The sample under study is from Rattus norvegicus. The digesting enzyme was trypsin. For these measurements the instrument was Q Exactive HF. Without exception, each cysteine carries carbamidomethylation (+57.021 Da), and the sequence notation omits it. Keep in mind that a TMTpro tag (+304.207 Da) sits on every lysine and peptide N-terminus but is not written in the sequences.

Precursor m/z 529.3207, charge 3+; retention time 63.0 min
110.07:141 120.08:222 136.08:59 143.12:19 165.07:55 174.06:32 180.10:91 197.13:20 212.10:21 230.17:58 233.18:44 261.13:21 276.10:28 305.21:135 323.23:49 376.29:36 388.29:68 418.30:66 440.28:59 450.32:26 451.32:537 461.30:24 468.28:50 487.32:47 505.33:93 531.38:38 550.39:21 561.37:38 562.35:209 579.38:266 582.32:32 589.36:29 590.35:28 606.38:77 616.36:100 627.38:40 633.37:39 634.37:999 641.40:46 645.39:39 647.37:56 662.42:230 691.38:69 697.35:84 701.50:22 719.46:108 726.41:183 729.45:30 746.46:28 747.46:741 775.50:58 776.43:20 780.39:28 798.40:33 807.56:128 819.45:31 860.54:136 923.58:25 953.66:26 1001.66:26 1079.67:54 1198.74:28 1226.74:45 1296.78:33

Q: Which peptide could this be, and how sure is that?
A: VTEIIM[+15.9949]QK, probability 99%

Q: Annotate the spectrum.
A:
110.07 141 ?
120.08 222 ?
136.08 59 ?
143.12 19 ?
165.07 55 ?
174.06 32 ?
180.10 91 ?
197.13 20 ?
212.10 21 ?
230.17 58 ?
233.18 44 ?
261.13 21 int. IM[+15.9949]
276.10 28 int. M[+15.9949]Q
305.21 135 tag ion
323.23 49 ?
376.29 36 a1
388.29 68 ?
418.30 66 ?
440.28 59 ?
450.32 26 ?
451.32 537 y1
461.30 24 ?
468.28 50 y5-17^2
487.32 47 b2-18
505.33 93 b2
531.38 38 ?
550.39 21 ?
561.37 38 y2-18
562.35 209 y2-17
579.38 266 y2
582.32 32 ?
589.36 29 ?
590.35 28 ?
606.38 77 a3
616.36 100 b3-18
627.38 40 ?
633.37 39 ?
634.37 999 b3
641.40 46 ?
645.39 39 ?
647.37 56 ?
662.42 230 y3-64
691.38 69 ?
697.35 84 ?
701.50 22 ?
719.46 108 a4
726.41 183 y3
729.45 30 b4-18
746.46 28 ?
747.46 741 b4
775.50 58 y4-64
776.43 20 ?
780.39 28 ?
798.40 33 ?
807.56 128 ?
819.45 31 ?
860.54 136 b5
923.58 25 ?
953.66 26 ?
1001.66 26 ?
1079.67 54 ?
1198.74 28 ?
1226.74 45 ?
1296.78 33 ?